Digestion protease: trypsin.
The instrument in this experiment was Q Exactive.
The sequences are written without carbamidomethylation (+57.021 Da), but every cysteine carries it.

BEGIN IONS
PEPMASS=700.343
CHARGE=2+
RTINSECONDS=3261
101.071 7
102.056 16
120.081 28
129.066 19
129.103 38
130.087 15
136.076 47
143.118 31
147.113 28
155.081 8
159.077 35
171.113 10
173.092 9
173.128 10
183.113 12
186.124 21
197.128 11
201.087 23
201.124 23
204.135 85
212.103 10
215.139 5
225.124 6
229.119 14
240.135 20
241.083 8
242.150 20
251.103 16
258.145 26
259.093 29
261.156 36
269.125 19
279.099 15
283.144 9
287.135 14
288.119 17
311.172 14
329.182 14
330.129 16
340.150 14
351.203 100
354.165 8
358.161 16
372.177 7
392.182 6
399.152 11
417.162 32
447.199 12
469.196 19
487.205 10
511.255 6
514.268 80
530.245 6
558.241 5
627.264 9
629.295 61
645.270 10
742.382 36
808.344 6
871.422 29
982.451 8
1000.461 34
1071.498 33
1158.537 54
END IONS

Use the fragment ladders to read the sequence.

The precursor ion at m/z 700.343 carries charge 2+, so its neutral mass is 1398.671 Da.

The y-ion series, read from the C-terminus, with a start of 19.018 (water plus a proton):
y1 147.113: +128.095 = K
y2 204.135: +57.022 = G
y3 351.203: +147.068 = F
y4 514.268: +163.065 = Y
y5 629.295: +115.027 = D
y6 742.382: +113.087 = L/I
y7 871.422: +129.040 = E
y8 1000.461: +129.039 = E
y9 1071.498: +71.037 = A
y10 1158.537: +87.039 = S
From the end of the y ladder to the whole peptide (MH+): 241.14 = possibly L/I + Q

Take a proton (1.007) as the start and read the b series from the N-terminus:
b 129.066: +128.059 = possibly Q, or A + G
b 242.150: +113.084 = L/I
b 329.182: +87.032 = S

These singly charged ions give only part of the sequence: {128.059}LSAEELDYFGK. Mass does not tell L from I, so L stands for either.

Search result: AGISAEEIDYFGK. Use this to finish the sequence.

- AG: calculated 128.059, observed 128.059
The whole peptide comes to 1398.667 Da, against 1398.671 measured.

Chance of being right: 99%
Ions assigned: 147.113 y(1), 204.135 y(2), 351.203 y(3), 514.268 y(4), 629.295 y(5), 742.382 y(6), 871.422 y(7), 1000.461 y(8), 1071.498 y(9), 1158.537 y(10), 129.066 b(2), 242.150 b(3), 329.182 b(4), 129.103 y(1)-H2O, 130.087 y(1)-NH3, 186.124 y(2)-H2O, 982.451 y(8)-H2O, 311.172 b(4)-H2O, 511.255 b(6)-H2O, 101.071 a(2), 143.118 int(GI-CO), 159.077 int(SA), 171.113 int(GI), 173.092 int(AE-CO), 173.128 int(IS-CO), 183.113 int(IS-H2O), 201.087 int(AE), 201.124 int(IS), 229.119 int(ID), 240.135 int(GIS-H2O), 241.083 int(EE-H2O), 251.103 int(DY-CO), 258.145 int(GIS), 259.093 int(EE), 279.099 int(DY), 288.119 int(SAE), 330.129 int(AEE), 340.150 int(EID-H2O), 354.165 int(EEI-H2O), 358.161 int(EID), 372.177 int(EEI), 392.182 int(IDY), 417.162 int(SAEE), 487.205 int(EEID), 102.056 immonium E, 120.081 immonium F, 136.076 immonium Y